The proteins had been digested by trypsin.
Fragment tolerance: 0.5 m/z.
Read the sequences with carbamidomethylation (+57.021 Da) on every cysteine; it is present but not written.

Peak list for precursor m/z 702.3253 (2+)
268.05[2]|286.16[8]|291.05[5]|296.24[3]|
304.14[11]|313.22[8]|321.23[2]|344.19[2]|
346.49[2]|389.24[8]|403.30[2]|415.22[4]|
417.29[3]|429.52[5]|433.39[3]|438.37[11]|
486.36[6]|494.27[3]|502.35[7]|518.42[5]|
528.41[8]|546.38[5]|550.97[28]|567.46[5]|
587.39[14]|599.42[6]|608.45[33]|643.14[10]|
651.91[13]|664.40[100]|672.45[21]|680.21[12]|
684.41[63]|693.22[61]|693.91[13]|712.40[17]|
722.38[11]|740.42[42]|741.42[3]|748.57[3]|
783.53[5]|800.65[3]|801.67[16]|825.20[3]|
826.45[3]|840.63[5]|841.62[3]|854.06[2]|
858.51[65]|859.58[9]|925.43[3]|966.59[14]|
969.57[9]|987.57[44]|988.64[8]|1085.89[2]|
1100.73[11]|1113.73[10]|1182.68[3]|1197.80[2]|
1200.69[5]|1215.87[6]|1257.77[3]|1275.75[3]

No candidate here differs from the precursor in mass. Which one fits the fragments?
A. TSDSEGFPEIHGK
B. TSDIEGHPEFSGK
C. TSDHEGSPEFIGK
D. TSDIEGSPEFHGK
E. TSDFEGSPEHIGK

Option B: TSDIEGHPEFSGK. Matched b and y ions per candidate: 9 for A, 22 for B, 10 for C, 15 for D and 9 for E.

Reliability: secure, 99%
Annotated peaks: {"y4": 438.37, "y5": 567.46, "y6": 664.40, "y7": 801.67, "y8": 858.51, "y9": 987.57, "y10": 1100.73, "y10(2+)": 550.97, "y11(2+)": 608.45, "y12(2+)": 651.91, "b3": 304.14, "b4": 417.29, "b5": 546.38, "b7": 740.42, "b9": 966.59, "b10": 1113.73, "b11": 1200.69, "b12": 1257.77, "y7-18": 783.53, "y8-18": 840.63, "y9-18": 969.57, "y11-18": 1197.80, "y12-18(2+)": 643.14, "b3-18": 286.16, "b5-18": 528.41, "b7-18": 722.38, "b11-18": 1182.68, "a4": 389.24, "a5": 518.42, "a7": 712.40, "parent-18(2+)": 693.22, "b7+i": 741.42, "y8-18+i": 841.62, "y8+i": 859.58, "y9+i": 988.64}